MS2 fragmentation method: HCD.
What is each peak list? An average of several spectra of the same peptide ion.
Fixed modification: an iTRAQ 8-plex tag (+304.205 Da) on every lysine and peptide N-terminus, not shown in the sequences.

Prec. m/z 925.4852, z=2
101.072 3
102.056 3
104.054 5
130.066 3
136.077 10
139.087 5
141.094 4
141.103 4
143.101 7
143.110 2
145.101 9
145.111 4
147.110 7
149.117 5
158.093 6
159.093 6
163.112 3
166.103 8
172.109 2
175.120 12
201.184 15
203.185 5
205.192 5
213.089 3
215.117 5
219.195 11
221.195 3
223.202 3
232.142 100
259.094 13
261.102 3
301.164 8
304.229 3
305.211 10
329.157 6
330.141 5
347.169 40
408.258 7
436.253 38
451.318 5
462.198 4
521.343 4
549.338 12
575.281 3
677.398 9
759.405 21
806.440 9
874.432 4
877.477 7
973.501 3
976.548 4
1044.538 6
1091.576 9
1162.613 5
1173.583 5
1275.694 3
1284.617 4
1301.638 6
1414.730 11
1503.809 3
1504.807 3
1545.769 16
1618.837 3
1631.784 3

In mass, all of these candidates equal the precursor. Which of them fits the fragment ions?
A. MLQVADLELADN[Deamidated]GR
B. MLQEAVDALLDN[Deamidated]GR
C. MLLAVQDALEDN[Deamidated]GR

B, i.e. MLQEAVDALLDN[Deamidated]GR. Matched b and y ion counts: 12 for A, 23 for B and 10 for C.

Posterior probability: 99%
Peaks accounted for: 101.072: immonium Q; 102.056: immonium E; 104.054: immonium M; 158.093: y1-17; 175.120: y1; 215.117: y2-17; 232.142: y2; 305.211: whole tag; 329.157: y3-18; 330.141: y3-17; 347.169: y3; 408.258: a1; 436.253: b1; 462.198: y4; 521.343: a2; 549.338: b2; 575.281: y5; 677.398: b3; 759.405: y7; 806.440: b4; 874.432: y8; 877.477: b5; 973.501: y9; 976.548: b6; 1044.538: y10; 1091.576: b7; 1162.613: b8; 1173.583: y11; 1275.694: b9; 1284.617: y12-17; 1301.638: y12; 1414.730: y13; 1503.809: b11; 1504.807: b11+i; 1618.837: b12